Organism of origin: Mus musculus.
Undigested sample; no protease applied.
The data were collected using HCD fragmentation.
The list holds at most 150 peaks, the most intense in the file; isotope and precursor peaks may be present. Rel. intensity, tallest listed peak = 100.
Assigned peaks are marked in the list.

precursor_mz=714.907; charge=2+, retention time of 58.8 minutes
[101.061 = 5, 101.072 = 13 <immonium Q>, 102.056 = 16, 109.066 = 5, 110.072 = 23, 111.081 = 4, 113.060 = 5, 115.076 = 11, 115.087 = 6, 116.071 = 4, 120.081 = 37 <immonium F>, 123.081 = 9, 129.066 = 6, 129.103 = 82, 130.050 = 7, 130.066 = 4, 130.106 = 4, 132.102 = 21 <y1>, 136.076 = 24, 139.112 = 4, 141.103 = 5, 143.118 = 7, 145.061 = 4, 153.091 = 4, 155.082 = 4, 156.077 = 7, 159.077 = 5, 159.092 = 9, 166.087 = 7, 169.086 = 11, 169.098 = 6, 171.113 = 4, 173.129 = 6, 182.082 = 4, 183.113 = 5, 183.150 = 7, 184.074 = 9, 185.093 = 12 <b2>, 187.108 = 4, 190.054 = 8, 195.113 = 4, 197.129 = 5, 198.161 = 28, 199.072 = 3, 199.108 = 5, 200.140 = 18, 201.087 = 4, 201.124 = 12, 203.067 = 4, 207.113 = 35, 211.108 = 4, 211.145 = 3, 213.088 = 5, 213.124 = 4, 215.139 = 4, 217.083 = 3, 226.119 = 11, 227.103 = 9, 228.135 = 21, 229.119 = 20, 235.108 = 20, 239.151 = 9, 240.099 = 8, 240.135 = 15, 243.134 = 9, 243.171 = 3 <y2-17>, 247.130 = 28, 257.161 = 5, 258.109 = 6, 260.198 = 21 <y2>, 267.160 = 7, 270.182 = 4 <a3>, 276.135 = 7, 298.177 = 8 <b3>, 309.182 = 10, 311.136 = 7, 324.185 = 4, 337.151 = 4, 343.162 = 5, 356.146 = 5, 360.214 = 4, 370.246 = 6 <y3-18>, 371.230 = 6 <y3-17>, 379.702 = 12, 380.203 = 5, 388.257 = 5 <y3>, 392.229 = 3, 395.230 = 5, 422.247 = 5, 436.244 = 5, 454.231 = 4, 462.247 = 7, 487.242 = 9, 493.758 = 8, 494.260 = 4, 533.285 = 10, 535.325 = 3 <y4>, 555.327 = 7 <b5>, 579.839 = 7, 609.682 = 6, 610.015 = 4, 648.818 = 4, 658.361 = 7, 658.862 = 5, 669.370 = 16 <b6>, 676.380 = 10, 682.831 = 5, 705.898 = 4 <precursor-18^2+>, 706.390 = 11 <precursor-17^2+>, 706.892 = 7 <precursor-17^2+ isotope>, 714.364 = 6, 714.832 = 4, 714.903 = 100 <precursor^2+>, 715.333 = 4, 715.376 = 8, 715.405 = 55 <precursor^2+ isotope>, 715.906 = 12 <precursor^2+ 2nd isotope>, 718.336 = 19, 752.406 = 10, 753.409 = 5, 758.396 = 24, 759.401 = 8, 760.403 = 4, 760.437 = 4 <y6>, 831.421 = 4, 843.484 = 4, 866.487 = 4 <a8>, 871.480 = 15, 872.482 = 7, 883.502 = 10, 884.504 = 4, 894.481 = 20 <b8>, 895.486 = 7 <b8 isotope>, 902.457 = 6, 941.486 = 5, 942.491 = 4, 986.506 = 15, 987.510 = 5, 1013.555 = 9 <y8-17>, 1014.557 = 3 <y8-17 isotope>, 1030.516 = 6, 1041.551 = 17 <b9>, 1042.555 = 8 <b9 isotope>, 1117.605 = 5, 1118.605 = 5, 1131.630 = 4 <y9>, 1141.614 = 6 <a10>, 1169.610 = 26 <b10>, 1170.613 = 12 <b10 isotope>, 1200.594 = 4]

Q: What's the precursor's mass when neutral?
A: The m/z less the proton mass (1.00728), all multiplied by 2, is 1427.799 Da.

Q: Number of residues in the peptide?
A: 12 residues.

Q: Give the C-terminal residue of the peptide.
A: L/I, leucine or isoleucine.

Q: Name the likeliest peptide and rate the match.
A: [Acetyl]-AALTRNPQFQKL
Match confidence: 0.99

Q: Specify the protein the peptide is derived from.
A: Glucose-6-phosphate isomerase (Gpi, P06745), residues 2 to 13 (shared; other genes: 1).

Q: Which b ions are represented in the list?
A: b2, b3, b5, b6, b8, b9 and b10.

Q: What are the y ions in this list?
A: y1, y2, y3, y4, y6 and y9.

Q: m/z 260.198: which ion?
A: m/z 260.198 represents y2, namely the last 2 residues (KL), charge 1+.